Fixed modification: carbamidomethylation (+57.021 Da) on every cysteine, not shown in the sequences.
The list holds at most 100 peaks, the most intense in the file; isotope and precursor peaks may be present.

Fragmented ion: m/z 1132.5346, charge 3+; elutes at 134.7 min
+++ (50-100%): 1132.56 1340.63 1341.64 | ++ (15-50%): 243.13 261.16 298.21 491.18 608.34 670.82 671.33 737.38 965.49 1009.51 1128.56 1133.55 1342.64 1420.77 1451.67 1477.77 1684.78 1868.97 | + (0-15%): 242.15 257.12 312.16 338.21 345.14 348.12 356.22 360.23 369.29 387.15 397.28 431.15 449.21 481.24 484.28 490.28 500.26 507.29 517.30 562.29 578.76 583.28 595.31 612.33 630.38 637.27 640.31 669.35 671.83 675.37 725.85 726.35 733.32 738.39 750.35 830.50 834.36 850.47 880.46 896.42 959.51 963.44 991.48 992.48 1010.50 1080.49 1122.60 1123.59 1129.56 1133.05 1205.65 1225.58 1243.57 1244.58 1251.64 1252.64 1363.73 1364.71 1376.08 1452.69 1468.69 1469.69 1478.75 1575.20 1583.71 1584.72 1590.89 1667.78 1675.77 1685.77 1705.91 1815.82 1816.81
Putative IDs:
1. EIIQQGPGWLELSEMTDQPDYDLETFVNK, probability 99%
PTMs: none
Chemical formula: C151H227N35O52S
Monoisotopic mass: 3394.5915 Da
Organism: Cricetulus griseus
Residues whose order the peaks leave open: E1-I2, P7-W9, S13-E14, N28-K29
Assigned peaks:
int. IQ: 242.15
b(2): 243.13
int. QQ: 257.12
y(2): 261.16
b(3)-H2O: 338.21
int. TDQ: 345.14
int. SEM: 348.12
b(3): 356.22
y(3): 360.23
b(4): 484.28
int. PDYD: 491.18
y(4): 507.29
int. PGWLE: 583.28
b(5)-NH3: 595.31
y(5): 608.34
b(5): 612.33
b(6): 669.35
y(11)++: 670.82
y(12)-H2O++: 725.85
y(12)-NH3++: 726.35
y(6): 737.38
y(6) isotope: 738.39
y(14)-NH3++: 834.36
y(7): 850.47
y(8): 965.49
b(9)-H2O: 991.48
b(9)-H2O isotope: 992.48
b(9): 1009.51
b(10): 1122.60
y(9): 1128.56
y(9) isotope: 1129.56
y(10)-H2O: 1225.58
y(10): 1243.57
y(10) isotope: 1244.58
b(11): 1251.64
b(11) isotope: 1252.64
y(11): 1340.63
y(11) isotope: 1341.64
y(11) 2nd isotope: 1342.64
b(12): 1364.71
y(12)-NH3: 1451.67
y(12): 1468.69
y(12) isotope: 1469.69
y(13): 1583.71
y(13) isotope: 1584.72
y(14): 1684.78
y(14) isotope: 1685.77
y(15): 1815.82
Further peaks fit a co-eluting peptide: IIAVYDLGGGTFDISILEIQK, 2+, precursor 1133.12. Ions: b(3) 298.21, y(4) 517.30, y(5) 630.38, b(6) 675.37, b(10) 959.51, y(13) 1420.77, y(16) 1705.91

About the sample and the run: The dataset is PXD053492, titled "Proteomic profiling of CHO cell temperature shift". The analysed material came from Cricetulus griseus. Proteins were proteolysed with trypsin. The mass spectrometer used was Orbitrap Eclipse, with HCD as the fragmentation method.